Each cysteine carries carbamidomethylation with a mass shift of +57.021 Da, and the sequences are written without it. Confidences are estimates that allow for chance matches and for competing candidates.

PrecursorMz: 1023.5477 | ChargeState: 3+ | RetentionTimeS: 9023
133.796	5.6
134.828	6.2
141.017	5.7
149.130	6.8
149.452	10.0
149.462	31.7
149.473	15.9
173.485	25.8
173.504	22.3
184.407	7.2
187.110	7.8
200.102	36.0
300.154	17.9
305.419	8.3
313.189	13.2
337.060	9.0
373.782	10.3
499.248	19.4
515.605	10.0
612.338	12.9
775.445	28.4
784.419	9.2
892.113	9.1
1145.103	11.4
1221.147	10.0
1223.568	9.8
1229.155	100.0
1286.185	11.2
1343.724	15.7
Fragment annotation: 1229.155 is y23++; 200.102 is b2; 775.445 is y6; 499.248 is b5; 300.154 is internal IAD; 313.189 is b3; 612.338 is b6; 1145.103 is y21++
Candidates:
1. AQIADLPAGSSGTILVELDEGQKPYLVQR | 60%
2. another sequence or form | 40%

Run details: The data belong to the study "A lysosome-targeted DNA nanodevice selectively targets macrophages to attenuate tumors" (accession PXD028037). The sample analysed here came from Mus musculus. The study asks why tumor-associated macrophages cross-present antigens poorly, linking this to hyperactive lysosomal cysteine protease activity, and tests a lysosome-targeted DNA nanodevice (E64-DNA) that inhibits these proteases in mouse tumor models. Proteomics compared whole-cell lysates of M1 and M2 bone marrow-derived macrophages and sorted M1-like and M2-like tumor-associated macrophages. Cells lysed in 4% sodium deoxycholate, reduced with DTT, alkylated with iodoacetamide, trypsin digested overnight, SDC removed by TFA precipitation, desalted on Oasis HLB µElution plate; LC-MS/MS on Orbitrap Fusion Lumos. Digestion enzyme: trypsin. These are HCD spectra acquired on Orbitrap Fusion Lumos.